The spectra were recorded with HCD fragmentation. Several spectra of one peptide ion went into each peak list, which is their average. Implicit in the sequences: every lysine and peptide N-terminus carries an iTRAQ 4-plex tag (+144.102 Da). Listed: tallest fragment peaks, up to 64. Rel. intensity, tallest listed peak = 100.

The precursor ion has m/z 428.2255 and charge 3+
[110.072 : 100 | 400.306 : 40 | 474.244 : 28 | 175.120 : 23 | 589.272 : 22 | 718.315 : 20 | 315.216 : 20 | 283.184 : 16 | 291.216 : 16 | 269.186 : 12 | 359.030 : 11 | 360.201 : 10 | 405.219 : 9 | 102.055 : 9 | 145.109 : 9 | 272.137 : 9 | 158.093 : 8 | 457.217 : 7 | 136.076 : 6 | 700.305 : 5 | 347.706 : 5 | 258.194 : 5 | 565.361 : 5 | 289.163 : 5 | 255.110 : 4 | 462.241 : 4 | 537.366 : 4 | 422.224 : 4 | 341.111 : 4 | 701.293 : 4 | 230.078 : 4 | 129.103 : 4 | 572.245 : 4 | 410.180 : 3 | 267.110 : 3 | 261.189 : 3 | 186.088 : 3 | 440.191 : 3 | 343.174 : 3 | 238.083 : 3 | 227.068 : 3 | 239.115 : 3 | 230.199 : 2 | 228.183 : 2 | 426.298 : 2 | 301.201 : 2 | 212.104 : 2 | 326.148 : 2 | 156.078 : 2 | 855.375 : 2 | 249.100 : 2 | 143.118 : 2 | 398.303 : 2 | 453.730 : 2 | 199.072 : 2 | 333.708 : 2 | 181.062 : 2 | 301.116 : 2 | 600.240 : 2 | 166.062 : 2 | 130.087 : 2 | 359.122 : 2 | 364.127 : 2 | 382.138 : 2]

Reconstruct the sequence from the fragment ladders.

The 3+ precursor ion, m/z 428.2255, has neutral mass 1281.655 Da.

Series: y; read from: C-terminus; start: water plus a proton (19.018):
y1 175.120: +156.102 = R
y2 289.163: +114.043 = N
y3 360.201: +71.038 = A
y4 474.244: +114.043 = N
y5 589.272: +115.028 = D
y6 718.315: +129.043 = E
y7 855.375: +137.060 = H
Gap from the last y ion to MH+: 427.29 = a gap (residues unknown)

b series | from N-terminus | start H+ (1.007):
b1 258.194: +257.187 = L/I with the terminal +144.10
b2 315.216: +57.022 = G
b4 565.361: +250.145 = a mass that would fit H + L/I

Between the cleavages of b 315.216 and y 855.375, by the precursor mass: 113.08 = L/I

Peptide match LGIHEDNANR; calc. mass 1281.655 Da. The masses do not tell L from I, so that choice is not read from the ladders.

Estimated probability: 0.99
Fragment assignments: 102.055 imm E | 110.072 imm H | 145.109 tag ion | 158.093 y1-NH3 | 175.120 y1 | 186.088 int. NA | 230.078 int. DN | 230.199 a1 | 239.115 int. HE-CO | 249.100 int. HE-H2O | 258.194 b1 | 267.110 int. HE | 272.137 y2-NH3 | 283.184 b4++ | 289.163 y2 | 301.116 int. DNA | 315.216 b2 | 341.111 int. EDN-H2O | 343.174 y3-NH3 | 347.706 b5++ | 359.122 int. EDN | 360.201 y3 | 364.127 int. HED-H2O | 382.138 int. HED | 400.306 a3 | 405.219 b6++ | 422.224 precursor-H2O+++ | 453.730 b7-NH3++ | 457.217 y4-NH3 | 462.241 b7++ | 474.244 y4 | 537.366 a4 | 565.361 b4 | 572.245 y5-NH3 | 589.272 y5 | 700.305 y6-H2O | 701.293 y6-NH3 | 718.315 y6 | 855.375 y7